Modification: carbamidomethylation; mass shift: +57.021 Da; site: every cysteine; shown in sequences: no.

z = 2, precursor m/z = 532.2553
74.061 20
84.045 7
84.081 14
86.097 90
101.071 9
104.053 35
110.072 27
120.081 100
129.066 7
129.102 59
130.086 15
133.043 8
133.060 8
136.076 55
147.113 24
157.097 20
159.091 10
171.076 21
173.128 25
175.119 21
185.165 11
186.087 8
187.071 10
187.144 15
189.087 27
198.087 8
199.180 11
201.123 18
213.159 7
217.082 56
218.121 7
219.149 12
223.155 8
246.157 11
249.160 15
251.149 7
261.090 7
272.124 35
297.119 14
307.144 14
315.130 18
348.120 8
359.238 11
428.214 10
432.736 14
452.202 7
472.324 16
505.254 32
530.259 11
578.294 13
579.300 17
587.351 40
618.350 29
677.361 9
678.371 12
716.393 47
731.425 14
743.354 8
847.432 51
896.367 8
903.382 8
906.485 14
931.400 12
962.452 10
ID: TDMEDLIAR [90%]
Elemental formula: C43H74N12O17S
Precursor mass error: -5.2 ppm
Matched intensity: 35%
Backbone bonds with an ion: 8 of 8
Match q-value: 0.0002
Measured neutral mass: 1062.496 Da
Annotated peaks: 86.10 [immonium L/I], 217.08 [b2], 847.43 [y7], 716.39 [y6], 587.35 [y5], 104.05 [immonium M], 189.09 [a2], 175.12 [y1], 74.06 [a1], 472.32 [y4], 359.24 [y3], 246.16 [y2], 962.45 [y8], 348.12 [b3], 84.05 [immonium E-H2O]

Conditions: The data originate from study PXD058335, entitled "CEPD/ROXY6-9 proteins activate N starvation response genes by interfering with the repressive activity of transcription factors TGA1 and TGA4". Organism(s): Arabidopsis thaliana. The sample: strain: Col-0; material: root; treatment: biotin 150 µM, 1 h; extract: streptavidin pull-down of biotinylated proteins. The proteins were cleaved with trypsin. Note that the instrument was Q Exactive HF. Note that fragments of known charge are reported as if singly charged.